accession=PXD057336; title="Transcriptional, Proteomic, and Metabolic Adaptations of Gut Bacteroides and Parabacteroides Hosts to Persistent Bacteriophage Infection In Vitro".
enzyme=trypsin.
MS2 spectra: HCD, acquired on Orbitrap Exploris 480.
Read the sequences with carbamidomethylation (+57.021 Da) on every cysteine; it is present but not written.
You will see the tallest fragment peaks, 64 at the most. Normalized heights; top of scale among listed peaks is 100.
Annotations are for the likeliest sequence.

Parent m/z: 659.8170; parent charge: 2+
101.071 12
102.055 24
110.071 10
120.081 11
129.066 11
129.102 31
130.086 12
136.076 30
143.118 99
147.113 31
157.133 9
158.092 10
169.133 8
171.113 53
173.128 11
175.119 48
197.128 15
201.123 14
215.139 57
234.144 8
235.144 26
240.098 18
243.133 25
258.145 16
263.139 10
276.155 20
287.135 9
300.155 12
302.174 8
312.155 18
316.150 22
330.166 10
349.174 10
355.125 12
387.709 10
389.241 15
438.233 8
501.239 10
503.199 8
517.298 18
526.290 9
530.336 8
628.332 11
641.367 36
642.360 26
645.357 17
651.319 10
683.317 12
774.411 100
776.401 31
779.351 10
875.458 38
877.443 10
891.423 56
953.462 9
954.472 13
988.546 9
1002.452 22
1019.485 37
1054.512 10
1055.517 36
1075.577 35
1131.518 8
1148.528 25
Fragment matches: 101.071 is imm. Q, 102.055 is imm. E, 129.102 is y1-H2O+, 130.086 is y1-NH3+, 143.118 is a2+, 147.113 is y1+, 171.113 is b2+, 258.145 is y2-H2O+, 276.155 is y2+, 300.155 is b3+, 389.241 is y3+, 501.239 is y8-H2O++, 517.298 is y4+, 628.332 is y5-NH3+, 645.357 is y5+, 776.401 is y6+, 891.423 is y7+, 1002.452 is y8-NH3+, 1019.485 is y8+, 1148.528 is y9+
Top candidate: GLEQDMQQIEK, probability 99%
Modifications: none
Chemical formula: C54H91N15O21S
Precursor error: -3.0 ppm
Intensity explained: 40%
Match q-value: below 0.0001
Order not shown by the fragments: G1-L2
Probably mixed in: EISLTPTQVSSR (2+), giving 175.119 is y1+, 243.133 is b2+, 330.166 is b3+, 774.411 is y7+, 875.458 is y8+, 988.546 is y9+, 1075.577 is y10+